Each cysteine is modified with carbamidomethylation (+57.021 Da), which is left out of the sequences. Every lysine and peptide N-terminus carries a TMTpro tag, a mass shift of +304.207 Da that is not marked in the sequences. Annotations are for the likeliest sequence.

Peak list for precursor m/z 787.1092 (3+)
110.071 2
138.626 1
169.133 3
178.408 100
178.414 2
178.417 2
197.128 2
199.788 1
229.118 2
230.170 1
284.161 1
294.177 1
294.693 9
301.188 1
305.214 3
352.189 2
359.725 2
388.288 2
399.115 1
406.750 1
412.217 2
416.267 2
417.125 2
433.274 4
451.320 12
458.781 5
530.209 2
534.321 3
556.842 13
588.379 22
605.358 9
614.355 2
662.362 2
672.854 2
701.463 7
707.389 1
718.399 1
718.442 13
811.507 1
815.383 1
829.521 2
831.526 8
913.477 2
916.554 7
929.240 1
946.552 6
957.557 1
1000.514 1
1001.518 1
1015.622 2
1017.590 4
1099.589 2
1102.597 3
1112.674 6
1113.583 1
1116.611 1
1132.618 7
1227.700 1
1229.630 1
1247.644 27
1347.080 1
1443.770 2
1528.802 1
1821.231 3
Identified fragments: Imm-H at 110.071 | PV-CO internal at 169.133 | PV internal at 197.128 | LD internal at 229.118 | PVS internal at 284.161 | y2++ at 294.693 | tag ion at 305.214 | y4-NH3++ at 406.750 | PVSQ internal at 412.217 | DADD internal at 417.125 | b1 at 433.274 | y1 at 451.320 | y5++ at 458.781 | b2 at 534.321 | y7++ at 556.842 | y2 at 588.379 | b3 at 605.358 | y8++ at 614.355 | PVSQLH internal at 662.362 | y3 at 701.463 | y10++ at 707.389 | b4 at 718.442 | y4-H2O at 811.507 | y4 at 829.521 | b5 at 831.526 | y5 at 916.554 | b6 at 946.552 | y6 at 1015.622 | b7 at 1017.590 | y7 at 1112.674 | b8 at 1132.618 | y8 at 1227.700 | b9-H2O at 1229.630 | b9 at 1247.644 | b11 at 1443.770 | y11 at 1528.802
Hits:
* QTALLDADDPVSQLHK 99%
Explained intensity: 58%
Bonds covered: 15 of 15
From protein: Recombining binding protein suppressor of hairless (RBPJ, Q06330)
Organism: Homo sapiens
Neutral mass: 2358.306 Da
Residues whose order the peaks leave open: none

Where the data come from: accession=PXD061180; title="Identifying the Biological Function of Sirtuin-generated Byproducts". The analysed material came from Homo sapiens. Sample conditions: strain: HCT116; material: cell lysate; extract: soluble fraction after 48-58 °C heat gradient; multiplexed treatments: water control, O-acetyl-ADP-ribose, ADP-ribose, nicotinamide, NAD, AMP (1 mM each). The peptides result from digestion with trypsin. Precursors were fragmented using HCD; instrument: Orbitrap Fusion Lumos.